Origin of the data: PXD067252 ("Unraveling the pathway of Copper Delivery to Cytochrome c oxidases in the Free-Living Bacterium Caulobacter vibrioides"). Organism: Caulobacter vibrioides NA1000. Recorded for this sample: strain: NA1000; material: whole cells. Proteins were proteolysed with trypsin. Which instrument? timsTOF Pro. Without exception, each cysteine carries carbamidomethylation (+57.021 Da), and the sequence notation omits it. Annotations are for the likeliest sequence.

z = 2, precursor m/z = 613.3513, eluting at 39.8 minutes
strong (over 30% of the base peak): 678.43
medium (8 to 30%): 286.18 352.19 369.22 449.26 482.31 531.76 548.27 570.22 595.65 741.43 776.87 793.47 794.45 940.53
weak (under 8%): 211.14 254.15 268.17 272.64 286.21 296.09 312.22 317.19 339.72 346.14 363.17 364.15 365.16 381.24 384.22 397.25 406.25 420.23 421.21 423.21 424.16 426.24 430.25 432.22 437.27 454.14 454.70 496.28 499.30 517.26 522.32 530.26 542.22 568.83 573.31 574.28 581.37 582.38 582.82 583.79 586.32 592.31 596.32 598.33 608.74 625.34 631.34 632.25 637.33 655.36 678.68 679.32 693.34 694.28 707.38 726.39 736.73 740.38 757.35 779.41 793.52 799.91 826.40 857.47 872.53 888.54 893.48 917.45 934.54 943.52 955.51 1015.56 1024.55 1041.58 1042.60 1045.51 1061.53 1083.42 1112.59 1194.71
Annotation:
y6+: 678.43
y3+: 369.22
b3+: 286.18
b5+: 548.27
y3-NH3+: 352.19
y4+: 482.31
y7+: 793.47
y8+: 940.53
b8+: 857.47
y9-NH3+: 1024.55
y6++: 339.72
b5-H2O+: 530.26
TFD internal: 364.15
y10-H2O++: 568.83
TFD-H2O internal: 346.14
y9+: 1041.58
y5+: 581.37
b7-H2O+: 726.39
Leading candidate: ALTFDPVLPPR
How sure: 99%
PTMs: none | Elemental formula: C58H92N14O15 | Calculated monoisotopic mass: 1224.6867 Da | Bond coverage: 7 of 10 | Protein: histidine kinase (phoR, A0A0H3C6G0) | Protein positions: 298-308 | Precursor neutral mass: 1224.688 Da | Stretches of unproven order: A1-L2, P9-R11